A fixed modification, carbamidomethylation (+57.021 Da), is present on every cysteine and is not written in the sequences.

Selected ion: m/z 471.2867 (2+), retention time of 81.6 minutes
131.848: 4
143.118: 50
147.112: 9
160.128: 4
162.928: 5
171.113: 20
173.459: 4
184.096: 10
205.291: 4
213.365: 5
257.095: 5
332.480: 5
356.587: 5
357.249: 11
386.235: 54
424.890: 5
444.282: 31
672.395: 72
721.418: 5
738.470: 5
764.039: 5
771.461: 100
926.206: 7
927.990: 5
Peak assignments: 147.112 = y(1), 357.249 = y(3), 444.282 = y(4), 672.395 = y(5), 771.461 = y(6), 386.235 = y(6)++, 171.113 = b(2), 143.118 = a(2)
Proposed peptide: GLVK(+100.02)SPIK - secure
PTMs: succinylation on K4 | Monoisotopic mass: 940.5593 Da | Error: -0.5 ppm | Backbone bonds with an ion: 5 of 7 | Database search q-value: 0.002 | Measured neutral mass: 940.559 Da | Residues whose order the peaks leave open: G1-L2, P6-I7

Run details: The sample under study is from Saccharomyces cerevisiae. The digest was prepared with trypsin. MS2 spectra: HCD, acquired on LTQ Orbitrap Elite.